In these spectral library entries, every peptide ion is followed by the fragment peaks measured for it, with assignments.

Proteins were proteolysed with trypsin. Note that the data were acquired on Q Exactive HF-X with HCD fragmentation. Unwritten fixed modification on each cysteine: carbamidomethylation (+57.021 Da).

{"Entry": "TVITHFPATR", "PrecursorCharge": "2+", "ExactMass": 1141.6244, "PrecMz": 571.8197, "peaks": [[84.045, 11], [84.081, 26], [86.097, 100, "immonium L/I"], [87.056, 7], [88.039, 5], [101.071, 12], [102.055, 9], [104.053, 7], [110.071, 42, "immonium H"], [112.087, 7, "immonium R-NH3"], [120.081, 20, "immonium F"], [129.102, 48], [130.086, 11], [136.075, 41], [143.117, 11], [147.058, 9], [147.112, 26], [157.097, 5], [158.092, 5, "y1-NH3"], [159.112, 8], [166.060, 7], [169.133, 6], [171.113, 15], [171.148, 5], [173.128, 65, "a2"], [175.119, 34, "y1"], [183.112, 6, "b2-H2O"], [183.149, 6], [185.164, 12, "VI-CO internal"], [187.071, 5], [187.107, 8], [187.144, 7, "IT-CO internal"], [200.139, 5], [201.123, 63, "b2"], [205.097, 5], [207.112, 12], [213.159, 5, "VI internal"], [215.139, 18, "IT internal"], [215.699, 27], [229.117, 7], [239.113, 10, "TH internal"], [244.093, 5], [244.165, 6], [260.143, 7], [285.133, 5, "HF internal"], [314.207, 9, "b3"], [364.694, 26, "y6²⁺"], [386.183, 7, "THF internal"], [415.215, 19, "y7²⁺"], [444.256, 34, "y4"], [471.758, 20, "y8²⁺"], [522.246, 6], [524.320, 5], [554.257, 5], [591.327, 34, "y5"], [635.310, 6], [678.341, 7], [683.382, 20], [728.384, 21, "y6"], [817.450, 7], [829.428, 31, "y7"], [858.432, 5], [942.513, 20, "y8"], [943.503, 9]]}
Confidence in the match: 0.99

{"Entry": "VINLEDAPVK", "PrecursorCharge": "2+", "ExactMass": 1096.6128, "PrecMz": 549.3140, "peaks": [[84.045, 10, "immonium E-H2O"], [84.081, 6, "immonium K-NH3"], [86.097, 100, "immonium L/I"], [88.040, 2, "immonium D"], [101.071, 10], [102.055, 3, "immonium E"], [104.053, 4], [110.071, 7], [115.087, 2], [120.081, 13], [129.066, 3], [129.102, 11, "y1-H2O"], [130.086, 7, "y1-NH3"], [136.075, 16], [147.112, 10, "y1"], [158.093, 2], [159.092, 2], [169.134, 3, "PV-CO internal"], [171.076, 3], [173.128, 4], [175.119, 14], [185.164, 35, "a2"], [189.087, 3], [193.097, 5], [197.128, 5, "PV internal"], [199.181, 2], [200.139, 3, "IN-CO internal"], [201.123, 8], [213.159, 10, "b2"], [217.081, 4, "ED-CO internal"], [228.134, 4, "IN internal"], [231.061, 2], [234.145, 2], [242.150, 3], [245.077, 3, "ED internal"], [250.119, 2], [258.145, 2], [271.177, 2], [288.202, 58], [327.202, 4, "b3"], [343.233, 10, "y3"], [378.178, 2], [395.203, 11], [414.271, 5, "y4"], [494.271, 15], [499.257, 3], [529.300, 3, "y5"], [559.360, 3], [607.355, 11], [634.292, 2], [652.309, 3], [658.341, 6, "y6"], [687.302, 2], [718.384, 3], [722.418, 4], [735.411, 5], [753.408, 4, "y7-H2O"], [771.429, 5, "y7"], [778.345, 6], [796.359, 6], [816.448, 2], [868.436, 2, "y8-NH3"], [885.466, 15, "y8"], [1037.486, 2]]}
Confidence in the match: 0.99

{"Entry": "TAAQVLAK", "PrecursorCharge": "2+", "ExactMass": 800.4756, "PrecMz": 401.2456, "peaks": [[56.050, 6], [60.045, 3], [69.070, 4], [70.066, 22], [72.081, 34, "immonium V"], [74.061, 24, "a1"], [84.045, 12, "immonium Q-NH3"], [84.081, 19, "immonium K-NH3"], [86.097, 72, "immonium L/I"], [87.056, 6], [88.040, 5], [101.071, 14, "immonium Q"], [102.055, 6], [110.072, 8], [112.087, 3], [115.087, 4], [120.081, 5], [123.117, 18], [127.087, 3], [129.102, 24, "y1-H2O"], [130.087, 12, "y1-NH3"], [133.043, 3], [136.076, 14], [143.118, 21], [145.049, 3], [145.097, 56, "a2"], [145.110, 4], [147.113, 23, "y1"], [158.092, 4], [162.076, 5], [171.113, 5], [173.092, 26, "b2"], [173.129, 8], [175.119, 36], [183.112, 3], [187.107, 3], [187.144, 3], [200.104, 7], [201.124, 5, "y2-NH3"], [202.107, 100], [215.115, 3], [216.299, 14], [216.325, 7], [218.150, 11, "y2"], [226.119, 3, "b3-H2O"], [244.129, 3, "b3"], [262.143, 4], [299.170, 11, "AQV internal"], [331.232, 7, "y3"], [359.202, 4], [361.208, 3], [384.195, 8], [385.218, 3], [392.216, 3], [412.253, 4, "AQVL internal"], [422.213, 5], [430.300, 6, "y4"], [558.357, 3, "y5"], [574.315, 3], [601.328, 6], [629.398, 17, "y6"], [630.310, 4], [630.411, 3], [689.344, 5]]}
Confidence in the match: 0.99

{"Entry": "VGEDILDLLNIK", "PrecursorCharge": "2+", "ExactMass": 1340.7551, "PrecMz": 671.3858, "peaks": [[102.055, 11, "immonium E"], [102.404, 7], [104.053, 28], [120.081, 100], [129.102, 27, "a2"], [130.086, 12, "y1-NH3"], [137.828, 6], [143.118, 10], [147.113, 20, "y1"], [157.097, 20, "b2"], [159.113, 16], [171.112, 10], [175.118, 8], [183.149, 13], [187.071, 14], [187.089, 12], [199.180, 10], [200.139, 8], [201.123, 15], [211.144, 20], [214.379, 6], [216.100, 8], [218.150, 17], [228.133, 12], [229.097, 7], [235.092, 12], [260.196, 8, "y2"], [286.141, 9, "b3"], [299.172, 6], [302.096, 18, "GED internal"], [304.980, 10], [305.015, 7], [324.172, 6], [324.227, 12], [342.186, 23], [374.241, 34, "y3"], [387.190, 6], [401.166, 19, "b4"], [455.270, 8], [469.703, 8], [473.243, 7], [486.251, 8], [487.323, 24, "y4"], [569.325, 7], [574.353, 12], [600.404, 7, "y5"], [715.434, 25, "y6"], [744.418, 14], [773.447, 23], [790.316, 11], [828.522, 31, "y7"], [829.510, 10], [886.524, 26], [937.404, 7], [941.600, 11, "y8"], [959.537, 14], [960.539, 15], [999.610, 11], [1056.632, 14, "y9"], [1242.679, 12, "y11"]]}
Confidence in the match: 0.99